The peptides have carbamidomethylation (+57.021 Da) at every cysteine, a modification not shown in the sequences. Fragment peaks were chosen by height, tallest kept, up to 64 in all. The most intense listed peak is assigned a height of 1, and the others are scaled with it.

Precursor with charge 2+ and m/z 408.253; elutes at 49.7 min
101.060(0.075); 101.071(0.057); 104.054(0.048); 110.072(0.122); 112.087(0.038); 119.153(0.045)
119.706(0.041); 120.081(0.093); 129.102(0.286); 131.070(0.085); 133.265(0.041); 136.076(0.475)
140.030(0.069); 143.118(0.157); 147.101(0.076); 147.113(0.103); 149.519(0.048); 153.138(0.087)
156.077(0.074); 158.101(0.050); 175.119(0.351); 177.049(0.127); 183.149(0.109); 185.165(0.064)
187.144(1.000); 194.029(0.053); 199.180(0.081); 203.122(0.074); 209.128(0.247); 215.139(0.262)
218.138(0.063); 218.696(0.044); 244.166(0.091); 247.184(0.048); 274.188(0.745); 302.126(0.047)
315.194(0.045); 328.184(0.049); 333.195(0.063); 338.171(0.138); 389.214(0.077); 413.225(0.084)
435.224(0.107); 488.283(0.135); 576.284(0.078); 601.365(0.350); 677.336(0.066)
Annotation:
ion	m/z
immonium R-NH3	112.087
y1	175.119
a2	187.144
b2	215.139
y2	274.188
IVD internal	328.184
y3	389.214
y4	488.283
y5	601.365
Peptide matches:
  TLIVDVR | 0.98
PTMs: none; Theoretical neutral mass: 814.4913 Da; Explained intensity: 45%; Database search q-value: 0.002; Taxon: Chlamydomonas reinhardtii; Residues whose order the peaks leave open: T1-L2

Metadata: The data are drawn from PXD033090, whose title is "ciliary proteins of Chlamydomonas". Sample species: Chlamydomonas reinhardtii. Recorded for this sample: strain: 21gr (CC-1690, mt+); genotype: wild type; material: cilia. Protein cleavage by trypsin. The mass spectrometer used was Q Exactive HF, with HCD as the fragmentation method.